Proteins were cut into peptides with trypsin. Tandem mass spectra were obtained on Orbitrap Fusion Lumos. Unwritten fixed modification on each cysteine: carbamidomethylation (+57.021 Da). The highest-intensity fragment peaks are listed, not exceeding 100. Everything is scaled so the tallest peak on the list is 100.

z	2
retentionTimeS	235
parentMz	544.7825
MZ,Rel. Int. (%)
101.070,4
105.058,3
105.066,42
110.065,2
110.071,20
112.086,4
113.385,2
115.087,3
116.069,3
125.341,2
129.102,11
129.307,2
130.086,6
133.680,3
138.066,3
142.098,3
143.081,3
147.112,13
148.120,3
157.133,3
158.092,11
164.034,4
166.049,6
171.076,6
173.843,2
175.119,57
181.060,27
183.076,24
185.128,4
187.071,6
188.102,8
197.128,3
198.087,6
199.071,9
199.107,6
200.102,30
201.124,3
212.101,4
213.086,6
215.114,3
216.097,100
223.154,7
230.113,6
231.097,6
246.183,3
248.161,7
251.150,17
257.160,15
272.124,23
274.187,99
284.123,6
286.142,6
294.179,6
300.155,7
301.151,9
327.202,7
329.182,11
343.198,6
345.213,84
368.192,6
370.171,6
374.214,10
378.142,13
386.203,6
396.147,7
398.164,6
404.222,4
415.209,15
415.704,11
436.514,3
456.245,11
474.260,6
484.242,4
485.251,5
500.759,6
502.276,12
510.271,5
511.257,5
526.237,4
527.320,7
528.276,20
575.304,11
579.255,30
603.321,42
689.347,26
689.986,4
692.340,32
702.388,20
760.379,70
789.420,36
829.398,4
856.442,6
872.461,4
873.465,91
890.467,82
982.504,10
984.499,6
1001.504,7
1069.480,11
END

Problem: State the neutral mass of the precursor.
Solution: Subtract 1.00728 from the m/z and multiply the result by 2: 1087.550 Da.

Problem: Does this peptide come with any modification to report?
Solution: The answer is no.

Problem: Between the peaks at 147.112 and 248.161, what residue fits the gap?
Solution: They sit 101.049 apart, and that matches threonine (T) (residue mass 101.048).

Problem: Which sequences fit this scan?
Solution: {"SQLANTEPTK": "99%"}

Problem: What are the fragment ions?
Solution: {"imm. Q": 101.070, "y1-H2O": 129.102, "y1-NH3": 130.086, "y1": 147.112, "a2": 188.102, "b2-H2O": 198.087, "b2-NH3": 199.071, "b2": 216.097, "y2": 248.161, "y3-H2O": 327.202, "b3": 329.182, "y3": 345.213, "y4-H2O": 456.245, "y4": 474.260, "y5": 575.304, "y6": 689.347, "y7": 760.379, "y8-NH3": 856.442, "y8": 873.465, "y9-NH3": 984.499}

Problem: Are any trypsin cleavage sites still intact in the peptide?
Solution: No, none.